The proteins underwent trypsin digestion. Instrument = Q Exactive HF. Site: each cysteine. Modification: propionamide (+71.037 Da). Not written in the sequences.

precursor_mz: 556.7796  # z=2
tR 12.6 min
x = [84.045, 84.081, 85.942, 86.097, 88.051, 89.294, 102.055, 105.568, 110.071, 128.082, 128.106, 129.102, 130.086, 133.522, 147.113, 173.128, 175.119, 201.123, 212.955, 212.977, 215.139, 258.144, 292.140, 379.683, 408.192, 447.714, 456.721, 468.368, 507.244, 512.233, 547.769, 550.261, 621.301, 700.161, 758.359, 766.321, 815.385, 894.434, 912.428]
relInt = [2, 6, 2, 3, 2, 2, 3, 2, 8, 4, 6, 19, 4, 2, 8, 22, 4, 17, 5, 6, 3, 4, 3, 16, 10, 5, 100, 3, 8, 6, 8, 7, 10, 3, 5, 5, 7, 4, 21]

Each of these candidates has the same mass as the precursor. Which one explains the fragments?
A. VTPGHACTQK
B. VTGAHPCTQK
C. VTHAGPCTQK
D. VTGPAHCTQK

A.

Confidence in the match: 99%
Peak annotations: 456.721 (y8(2+)), 173.128 (a2), 912.428 (y8), 129.102 (y1-H2O), 201.123 (b2), 379.683 (y6(2+)), 408.192 (y7(2+)), 621.301 (y5), 547.769 (precursor-H2O(2+)), 110.071 (imm(H)), 147.113 (y1), 507.244 (y9(2+)), 815.385 (y7), 550.261 (y4), 84.081 (imm(K-NH3)), 447.714 (y8-H2O(2+)), 758.359 (y6), 258.144 (y2-NH3), 130.086 (y1-NH3), 292.140 (int PGH), 84.045 (imm(Q-NH3))